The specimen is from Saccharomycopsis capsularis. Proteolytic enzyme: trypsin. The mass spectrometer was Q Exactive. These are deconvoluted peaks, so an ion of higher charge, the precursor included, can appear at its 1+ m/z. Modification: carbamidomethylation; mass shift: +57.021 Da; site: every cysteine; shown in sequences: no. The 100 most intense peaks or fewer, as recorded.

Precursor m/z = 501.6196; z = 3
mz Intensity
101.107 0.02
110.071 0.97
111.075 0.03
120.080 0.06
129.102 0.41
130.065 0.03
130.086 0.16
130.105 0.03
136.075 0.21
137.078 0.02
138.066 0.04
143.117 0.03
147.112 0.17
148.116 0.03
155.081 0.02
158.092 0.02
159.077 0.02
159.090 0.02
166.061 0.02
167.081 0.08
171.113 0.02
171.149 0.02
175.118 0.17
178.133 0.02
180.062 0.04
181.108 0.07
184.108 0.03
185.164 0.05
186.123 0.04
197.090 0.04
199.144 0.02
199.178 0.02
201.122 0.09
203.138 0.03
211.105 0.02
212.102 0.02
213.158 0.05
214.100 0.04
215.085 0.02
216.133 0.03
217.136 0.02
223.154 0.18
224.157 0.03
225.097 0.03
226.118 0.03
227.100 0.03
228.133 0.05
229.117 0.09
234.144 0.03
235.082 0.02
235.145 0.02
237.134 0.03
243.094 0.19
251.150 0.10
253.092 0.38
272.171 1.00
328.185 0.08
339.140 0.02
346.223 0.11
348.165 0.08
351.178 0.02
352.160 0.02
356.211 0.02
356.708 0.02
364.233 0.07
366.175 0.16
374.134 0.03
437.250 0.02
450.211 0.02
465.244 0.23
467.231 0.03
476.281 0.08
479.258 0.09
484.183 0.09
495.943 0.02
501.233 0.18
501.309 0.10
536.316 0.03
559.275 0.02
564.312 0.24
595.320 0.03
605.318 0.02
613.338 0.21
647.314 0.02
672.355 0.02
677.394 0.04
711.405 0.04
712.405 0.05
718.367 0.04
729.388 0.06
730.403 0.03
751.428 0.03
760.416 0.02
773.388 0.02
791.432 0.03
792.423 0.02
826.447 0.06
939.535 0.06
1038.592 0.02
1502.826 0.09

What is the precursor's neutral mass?
Applying (m/z − 1.00728) × 3 yields 1501.837 Da.

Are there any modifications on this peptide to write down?
No, nothing to report.

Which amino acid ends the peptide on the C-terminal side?
Lysine, written K.

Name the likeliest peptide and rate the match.
HDIVVINVHSNKK
Confidence in the match: firm

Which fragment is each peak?
147.112: y1; 476.281: y4; 613.338: y5; 712.405: y6; 356.708: y6²⁺; 826.447: y7; 939.535: y8; 1038.592: y9; 253.092: b2; 366.175: b3; 465.244: b4; 564.312: b5; 677.394: b6; 791.432: b7; 129.102: y1-H2O; 130.086: y1-NH3; 235.082: b2-H2O; 348.165: b3-H2O; 225.097: a2; 437.250: a4; 536.316: a5; 495.943: p-NH3³⁺; 1502.826: p; 328.185: int DIV; 339.140: int HSN; 351.178: int NVH; 467.231: int HSNK; 101.107: imm K; 110.071: imm H; 111.075: imm H isotope; 130.105: y1-H2O isotope; 148.116: y1 isotope

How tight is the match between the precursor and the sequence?
Calc. m/z 501.6194, error +0.3 ppm.